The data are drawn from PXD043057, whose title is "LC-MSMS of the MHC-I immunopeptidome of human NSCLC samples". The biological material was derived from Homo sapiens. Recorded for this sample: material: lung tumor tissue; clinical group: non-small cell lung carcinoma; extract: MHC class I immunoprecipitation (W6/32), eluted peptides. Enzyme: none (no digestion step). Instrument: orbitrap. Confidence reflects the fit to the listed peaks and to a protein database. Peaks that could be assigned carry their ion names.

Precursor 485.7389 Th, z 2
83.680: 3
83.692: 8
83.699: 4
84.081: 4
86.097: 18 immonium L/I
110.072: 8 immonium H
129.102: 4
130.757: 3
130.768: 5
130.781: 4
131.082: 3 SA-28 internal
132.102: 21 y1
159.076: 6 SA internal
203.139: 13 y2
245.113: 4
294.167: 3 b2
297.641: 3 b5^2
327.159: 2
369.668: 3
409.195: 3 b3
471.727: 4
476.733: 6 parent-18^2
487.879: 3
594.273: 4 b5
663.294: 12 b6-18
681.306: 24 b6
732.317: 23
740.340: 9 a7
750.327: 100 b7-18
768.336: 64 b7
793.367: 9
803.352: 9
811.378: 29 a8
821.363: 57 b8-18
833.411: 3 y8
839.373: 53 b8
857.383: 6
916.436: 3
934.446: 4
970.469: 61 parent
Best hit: HRDQGSSAL (99%)
Molecular formula: C38H63N15O15
Monoisotopic mass: 969.4628 Da
Precursor error: +0.5 ppm
Matched intensity: 83%
Bonds covered: 7 of 8
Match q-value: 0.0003
Protein: DNA-binding protein Ikaros (IKZF1, Q13422)
Protein positions: 96-104
Protein's organism: Homo sapiens
Residues the ladder does not order: Q4-G5